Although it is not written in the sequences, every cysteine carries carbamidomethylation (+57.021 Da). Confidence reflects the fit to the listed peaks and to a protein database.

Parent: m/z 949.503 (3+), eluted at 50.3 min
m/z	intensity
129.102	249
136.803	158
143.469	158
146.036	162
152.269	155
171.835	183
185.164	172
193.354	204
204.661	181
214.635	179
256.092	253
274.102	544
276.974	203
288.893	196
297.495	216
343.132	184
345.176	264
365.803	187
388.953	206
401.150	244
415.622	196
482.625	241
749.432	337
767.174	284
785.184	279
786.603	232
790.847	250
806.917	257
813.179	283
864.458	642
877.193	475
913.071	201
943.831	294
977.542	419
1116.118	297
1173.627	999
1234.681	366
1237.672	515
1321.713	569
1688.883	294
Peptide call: ASDVKDSSLRVPNGVSGTVIDVQVFTR
Certainty: 90%
Mods: none; Calculated monoisotopic mass: 2845.4934 Da; Protein: DNA-directed RNA polymerase subunit beta (rpoB, P0A8V4); Location: 910-936; Species: Escherichia coli; Measured neutral mass: 2845.487 Da; Order not shown by the fragments: A1-D3, S7-V11, P12-V15, G17-V19, V22-R27
Peak identities: 749.43 [y6], 864.46 [y7], 977.54 [y8], 1234.68 [y11], 1321.71 [y12], 1688.88 [y16], 1116.12 [y21²⁺], 1173.63 [y22²⁺], 1237.67 [y23²⁺], 274.10 [b3], 806.92 [b16²⁺], 256.09 [b3-H2O], 943.83 [precursor-NH3³⁺], 345.18 [VSGT internal]

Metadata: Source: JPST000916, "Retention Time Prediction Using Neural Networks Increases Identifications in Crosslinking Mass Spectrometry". The sample was sourced from Escherichia coli. Sample details: material: Fanconi anaemia monoubiquitin ligase complex; extract: SCX fractionation; fraction: SCX 25 to 28. Digestion: trypsin. These spectra were measured on Q Exactive.